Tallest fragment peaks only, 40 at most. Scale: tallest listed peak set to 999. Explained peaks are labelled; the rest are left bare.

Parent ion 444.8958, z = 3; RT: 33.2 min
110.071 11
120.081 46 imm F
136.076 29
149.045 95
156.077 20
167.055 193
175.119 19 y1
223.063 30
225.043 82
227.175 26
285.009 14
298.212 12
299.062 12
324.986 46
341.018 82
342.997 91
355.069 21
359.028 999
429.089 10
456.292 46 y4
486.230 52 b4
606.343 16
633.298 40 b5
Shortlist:
#1 DRVDFPM[+15.9949]PAIR [75%]
#2 DRVDFP[+15.9949]MPAIR [5%]

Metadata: The biological material was derived from Scylla paramamosain. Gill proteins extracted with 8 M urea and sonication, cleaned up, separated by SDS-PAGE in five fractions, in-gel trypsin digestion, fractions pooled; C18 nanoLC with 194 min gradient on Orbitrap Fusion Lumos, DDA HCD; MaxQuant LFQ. The peptides result from digestion with trypsin. Which instrument and fragmentation? Orbitrap Fusion Lumos and HCD.